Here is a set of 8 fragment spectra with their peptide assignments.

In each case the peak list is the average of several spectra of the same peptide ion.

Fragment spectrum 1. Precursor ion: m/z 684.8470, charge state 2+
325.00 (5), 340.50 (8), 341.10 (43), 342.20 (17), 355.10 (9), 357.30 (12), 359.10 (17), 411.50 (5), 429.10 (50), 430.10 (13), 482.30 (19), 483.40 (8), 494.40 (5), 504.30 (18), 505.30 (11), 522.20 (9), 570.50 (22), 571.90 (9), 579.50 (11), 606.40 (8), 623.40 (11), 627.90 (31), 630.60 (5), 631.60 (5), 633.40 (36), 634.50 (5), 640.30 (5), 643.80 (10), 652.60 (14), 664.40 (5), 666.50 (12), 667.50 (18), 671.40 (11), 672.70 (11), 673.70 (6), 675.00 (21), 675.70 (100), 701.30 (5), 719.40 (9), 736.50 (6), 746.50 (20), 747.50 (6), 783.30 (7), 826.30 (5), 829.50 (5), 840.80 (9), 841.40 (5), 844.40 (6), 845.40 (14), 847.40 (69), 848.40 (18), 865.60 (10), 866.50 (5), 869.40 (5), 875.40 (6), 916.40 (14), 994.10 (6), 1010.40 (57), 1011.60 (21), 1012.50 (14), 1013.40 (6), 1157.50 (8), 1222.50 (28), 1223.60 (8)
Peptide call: NPFYTLEM[Oxidation]PIK
Match confidence: 0.99
Annotation: [(357.30, "y(3)+"), (504.30, "y(4)+"), (633.40, "y(5)+"), (746.50, "y(6)+"), (847.40, "y(7)+"), (1010.40, "y(8)+"), (1157.50, "y(9)+"), (579.50, "y(9)++"), (627.90, "y(10)++"), (359.10, "b(3)+"), (522.20, "b(4)+"), (623.40, "b(5)+"), (736.50, "b(6)+"), (865.60, "b(7)+"), (1222.50, "b(10)+"), (829.50, "y(7)-H2O+"), (341.10, "b(3)-H2O+"), (606.40, "b(5)-NH3+"), (719.40, "b(6)-NH3+"), (494.40, "a(4)+"), (675.70, "precursor-H2O++"), (634.50, "y(5)+ M+1"), (747.50, "y(6)+ M+1"), (866.50, "b(7)+ M+1"), (1011.60, "y(8)+ M+1"), (1223.60, "b(10)+ M+1")]

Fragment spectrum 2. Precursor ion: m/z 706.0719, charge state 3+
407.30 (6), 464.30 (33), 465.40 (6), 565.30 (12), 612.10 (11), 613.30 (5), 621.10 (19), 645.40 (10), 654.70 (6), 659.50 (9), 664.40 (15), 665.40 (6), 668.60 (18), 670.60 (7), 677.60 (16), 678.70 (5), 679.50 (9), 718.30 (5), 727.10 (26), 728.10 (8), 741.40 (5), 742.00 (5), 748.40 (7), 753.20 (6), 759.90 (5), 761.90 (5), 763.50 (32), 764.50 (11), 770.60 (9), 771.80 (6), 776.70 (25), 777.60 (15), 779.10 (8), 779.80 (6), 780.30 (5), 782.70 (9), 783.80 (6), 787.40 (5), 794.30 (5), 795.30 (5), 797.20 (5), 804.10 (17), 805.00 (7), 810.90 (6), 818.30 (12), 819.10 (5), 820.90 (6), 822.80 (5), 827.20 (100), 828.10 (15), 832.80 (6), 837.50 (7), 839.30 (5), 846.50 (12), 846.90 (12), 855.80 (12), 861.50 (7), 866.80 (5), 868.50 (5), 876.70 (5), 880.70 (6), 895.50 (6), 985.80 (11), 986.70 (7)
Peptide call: RVVVLSQLEDTLVVTGPYK
Match confidence: 0.99
Annotation: [(407.30, "y(3)+"), (464.30, "y(4)+"), (565.30, "y(5)+"), (664.40, "y(6)+"), (763.50, "y(7)+"), (876.70, "y(8)+"), (621.10, "b(11)++"), (677.60, "b(12)++"), (727.10, "b(13)++"), (776.70, "b(14)++"), (827.20, "b(15)++"), (855.80, "b(16)++"), (985.80, "b(18)++"), (846.50, "b(16)-H2O++"), (465.40, "y(4)+ M+1"), (665.40, "y(6)+ M+1")]

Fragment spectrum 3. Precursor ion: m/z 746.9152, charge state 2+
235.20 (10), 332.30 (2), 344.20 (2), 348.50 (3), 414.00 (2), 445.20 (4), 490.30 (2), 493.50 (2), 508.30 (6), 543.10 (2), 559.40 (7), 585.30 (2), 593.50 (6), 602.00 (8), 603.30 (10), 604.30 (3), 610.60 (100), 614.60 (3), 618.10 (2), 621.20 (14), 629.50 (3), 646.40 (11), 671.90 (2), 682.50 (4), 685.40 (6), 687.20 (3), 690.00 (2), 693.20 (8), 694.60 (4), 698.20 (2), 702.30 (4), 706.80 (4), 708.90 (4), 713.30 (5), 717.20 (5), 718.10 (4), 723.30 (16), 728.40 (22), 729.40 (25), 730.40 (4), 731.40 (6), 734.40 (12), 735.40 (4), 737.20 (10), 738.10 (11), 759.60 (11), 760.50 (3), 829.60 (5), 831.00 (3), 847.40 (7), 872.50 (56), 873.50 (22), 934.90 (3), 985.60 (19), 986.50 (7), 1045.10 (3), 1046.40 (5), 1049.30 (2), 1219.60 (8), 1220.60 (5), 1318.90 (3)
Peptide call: SSVPHIIISNGGGVR
Match confidence: 0.99
Annotation: [(445.20, "y(5)+"), (559.40, "y(6)+"), (646.40, "y(7)+"), (759.60, "y(8)+"), (872.50, "y(9)+"), (985.60, "y(10)+"), (493.50, "y(10)++"), (508.30, "b(5)+"), (621.20, "b(6)+"), (734.40, "b(7)+"), (847.40, "b(8)+"), (490.30, "b(5)-H2O+"), (603.30, "b(6)-H2O+"), (829.60, "b(8)-H2O+"), (610.60, "y(12)++ or b(13)++"), (1219.60, "y(12)+ or b(13)+"), (738.10, "precursor-H2O++"), (604.30, "b(6)-H2O+ M+1"), (735.40, "b(7)+ M+1"), (760.50, "y(8)+ M+1"), (873.50, "y(9)+ M+1"), (986.50, "y(10)+ M+1")]

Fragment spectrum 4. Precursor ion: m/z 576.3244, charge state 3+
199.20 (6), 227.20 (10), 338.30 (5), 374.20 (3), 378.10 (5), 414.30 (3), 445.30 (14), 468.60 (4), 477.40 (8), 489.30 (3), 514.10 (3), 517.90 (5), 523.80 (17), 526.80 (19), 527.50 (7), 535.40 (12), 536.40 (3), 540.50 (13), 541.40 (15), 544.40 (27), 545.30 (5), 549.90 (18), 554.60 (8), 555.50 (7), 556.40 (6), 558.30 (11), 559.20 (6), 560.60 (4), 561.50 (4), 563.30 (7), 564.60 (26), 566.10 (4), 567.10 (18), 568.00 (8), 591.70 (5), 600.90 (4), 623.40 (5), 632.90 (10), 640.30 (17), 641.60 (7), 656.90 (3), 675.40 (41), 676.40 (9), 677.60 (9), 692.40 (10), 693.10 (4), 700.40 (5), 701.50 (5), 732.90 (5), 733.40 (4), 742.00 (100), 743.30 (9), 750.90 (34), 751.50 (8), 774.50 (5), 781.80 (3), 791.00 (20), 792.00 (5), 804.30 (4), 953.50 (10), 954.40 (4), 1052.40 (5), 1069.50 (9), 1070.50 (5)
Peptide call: IIVSNLPTDVTEAQVK
Match confidence: 0.99
Annotation: [(374.20, "y(3)+"), (445.30, "y(4)+"), (675.40, "y(6)+"), (338.30, "y(6)++"), (774.50, "y(7)+"), (544.40, "y(10)++"), (600.90, "y(11)++"), (701.50, "y(13)++"), (750.90, "y(14)++"), (227.20, "b(2)+"), (640.30, "b(6)+"), (953.50, "b(9)+"), (477.40, "b(9)++"), (526.80, "b(10)++"), (791.00, "b(15)++"), (535.40, "y(10)-H2O++"), (692.40, "y(13)-H2O++"), (623.40, "b(6)-NH3+"), (632.90, "b(12)-H2O++"), (199.20, "a(2)+"), (676.40, "y(6)+ M+1"), (954.40, "b(9)+ M+1")]

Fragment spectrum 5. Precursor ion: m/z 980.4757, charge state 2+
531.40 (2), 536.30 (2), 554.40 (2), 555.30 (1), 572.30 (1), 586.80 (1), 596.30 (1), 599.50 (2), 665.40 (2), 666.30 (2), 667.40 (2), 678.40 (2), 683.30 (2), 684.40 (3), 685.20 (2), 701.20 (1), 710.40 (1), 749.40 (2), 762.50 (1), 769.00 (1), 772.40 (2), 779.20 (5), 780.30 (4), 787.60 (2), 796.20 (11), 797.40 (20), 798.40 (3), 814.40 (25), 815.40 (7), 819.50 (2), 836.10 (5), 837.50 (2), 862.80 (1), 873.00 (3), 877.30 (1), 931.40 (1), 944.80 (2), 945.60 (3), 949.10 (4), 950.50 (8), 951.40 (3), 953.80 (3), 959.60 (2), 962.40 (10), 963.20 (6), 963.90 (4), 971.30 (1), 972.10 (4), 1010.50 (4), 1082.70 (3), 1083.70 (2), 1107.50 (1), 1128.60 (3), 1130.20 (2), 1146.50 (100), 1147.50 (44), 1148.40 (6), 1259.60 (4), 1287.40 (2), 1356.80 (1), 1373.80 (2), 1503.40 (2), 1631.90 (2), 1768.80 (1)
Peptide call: SQLEENIPVNSAM[Oxidation]ENLR
Match confidence: 0.99
Annotation: [(749.40, "y(6)+"), (950.50, "y(8)+"), (1146.50, "y(10)+"), (1259.60, "y(11)+"), (873.00, "y(15)++"), (814.40, "b(7)+"), (1010.50, "b(9)+"), (1128.60, "y(10)-H2O+"), (683.30, "b(6)-H2O+"), (684.40, "b(6)-NH3+"), (796.20, "b(7)-H2O+"), (797.40, "b(7)-NH3+"), (798.40, "b(7)-NH3+ M+1"), (815.40, "b(7)+ M+1"), (951.40, "y(8)+ M+1"), (1147.50, "y(10)+ M+1")]

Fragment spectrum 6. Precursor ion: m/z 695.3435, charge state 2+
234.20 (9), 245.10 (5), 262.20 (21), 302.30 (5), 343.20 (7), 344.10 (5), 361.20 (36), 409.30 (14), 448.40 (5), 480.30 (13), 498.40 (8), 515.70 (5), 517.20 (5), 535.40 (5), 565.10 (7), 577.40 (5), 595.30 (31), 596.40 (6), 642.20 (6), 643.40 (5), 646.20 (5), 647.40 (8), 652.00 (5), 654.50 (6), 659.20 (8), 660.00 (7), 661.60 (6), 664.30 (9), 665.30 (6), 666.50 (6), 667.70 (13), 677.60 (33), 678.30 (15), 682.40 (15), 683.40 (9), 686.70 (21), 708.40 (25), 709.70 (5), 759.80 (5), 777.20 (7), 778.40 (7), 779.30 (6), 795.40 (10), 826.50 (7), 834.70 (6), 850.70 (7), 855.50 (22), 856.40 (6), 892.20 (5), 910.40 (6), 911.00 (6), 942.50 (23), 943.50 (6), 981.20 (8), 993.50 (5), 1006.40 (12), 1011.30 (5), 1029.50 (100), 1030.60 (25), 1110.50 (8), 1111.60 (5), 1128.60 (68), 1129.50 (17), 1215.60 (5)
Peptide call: NFVSSFIDAFSR
Match confidence: 0.99
Annotation: [(409.30, "y(3)+"), (480.30, "y(4)+"), (595.30, "y(5)+"), (708.40, "y(6)+"), (855.50, "y(7)+"), (942.50, "y(8)+"), (1029.50, "y(9)+"), (1128.60, "y(10)+"), (361.20, "b(3)+"), (535.40, "b(5)+"), (682.40, "b(6)+"), (795.40, "b(7)+"), (910.40, "b(8)+"), (1215.60, "b(11)+"), (577.40, "y(5)-H2O+"), (245.10, "b(2)-NH3+"), (343.20, "b(3)-H2O+"), (517.20, "b(5)-H2O+"), (664.30, "b(6)-H2O+"), (778.40, "b(7)-NH3+"), (234.20, "a(2)+"), (262.20, "y(2)+ or b(2)+"), (686.70, "precursor-H2O++"), (596.40, "y(5)+ M+1"), (856.40, "y(7)+ M+1"), (943.50, "y(8)+ M+1"), (1030.60, "y(9)+ M+1"), (1129.50, "y(10)+ M+1")]

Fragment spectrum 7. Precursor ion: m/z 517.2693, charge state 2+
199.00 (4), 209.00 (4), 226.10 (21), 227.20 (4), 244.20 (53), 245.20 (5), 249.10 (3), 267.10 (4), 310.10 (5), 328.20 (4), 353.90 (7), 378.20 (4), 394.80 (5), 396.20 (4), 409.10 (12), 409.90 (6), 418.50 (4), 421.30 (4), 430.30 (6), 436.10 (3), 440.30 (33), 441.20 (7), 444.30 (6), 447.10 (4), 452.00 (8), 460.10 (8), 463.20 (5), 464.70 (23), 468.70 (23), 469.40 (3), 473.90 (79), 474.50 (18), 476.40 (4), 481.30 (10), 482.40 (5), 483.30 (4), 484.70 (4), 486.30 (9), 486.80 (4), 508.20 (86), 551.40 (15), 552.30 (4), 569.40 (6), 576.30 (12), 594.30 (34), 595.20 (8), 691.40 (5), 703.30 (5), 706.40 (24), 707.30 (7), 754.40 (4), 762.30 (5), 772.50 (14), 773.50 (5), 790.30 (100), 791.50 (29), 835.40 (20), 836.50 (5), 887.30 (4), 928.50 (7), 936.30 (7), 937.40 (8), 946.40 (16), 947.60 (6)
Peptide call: PTEHEPVPK
Match confidence: 0.99
Annotation: [(244.20, "y(2)+"), (440.30, "y(4)+"), (569.40, "y(5)+"), (706.40, "y(6)+"), (835.40, "y(7)+"), (468.70, "y(8)++"), (328.20, "b(3)+"), (594.30, "b(5)+"), (691.40, "b(6)+"), (790.30, "b(7)+"), (226.10, "y(2)-H2O+"), (551.40, "y(5)-H2O+"), (310.10, "b(3)-H2O+"), (576.30, "b(5)-H2O+"), (772.50, "b(7)-H2O+"), (508.20, "precursor-H2O++"), (441.20, "y(4)+ M+1"), (595.20, "b(5)+ M+1"), (707.30, "y(6)+ M+1"), (773.50, "b(7)-H2O+ M+1"), (836.50, "y(7)+ M+1")]

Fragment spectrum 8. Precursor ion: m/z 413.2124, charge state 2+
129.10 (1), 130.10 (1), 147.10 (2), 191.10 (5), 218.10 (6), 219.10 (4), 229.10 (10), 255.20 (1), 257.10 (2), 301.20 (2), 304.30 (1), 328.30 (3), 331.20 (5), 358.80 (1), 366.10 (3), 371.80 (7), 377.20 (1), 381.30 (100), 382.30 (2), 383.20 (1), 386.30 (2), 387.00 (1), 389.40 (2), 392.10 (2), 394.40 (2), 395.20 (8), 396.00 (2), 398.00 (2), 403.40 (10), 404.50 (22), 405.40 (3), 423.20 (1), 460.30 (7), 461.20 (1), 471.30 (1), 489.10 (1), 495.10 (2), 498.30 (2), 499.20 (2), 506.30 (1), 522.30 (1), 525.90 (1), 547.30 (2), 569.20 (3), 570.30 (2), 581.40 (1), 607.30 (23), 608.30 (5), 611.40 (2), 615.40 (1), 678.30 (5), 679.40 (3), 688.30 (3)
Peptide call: M[Oxidation]AFEIAK
Match confidence: 0.99
Annotation: [(147.10, "y(1)+"), (218.10, "y(2)+"), (331.20, "y(3)+"), (460.30, "y(4)+"), (607.30, "y(5)+"), (678.30, "y(6)+"), (219.10, "b(2)+"), (366.10, "b(3)+"), (608.30, "b(5)+"), (191.10, "a(2)+"), (404.50, "precursor-H2O++"), (461.20, "y(4)+ M+1")]

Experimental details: The biological source of the sample is Schizosaccharomyces pombe. The fragments were produced by CID. Fragment masses are of low resolution, good to about 0.5 m/z.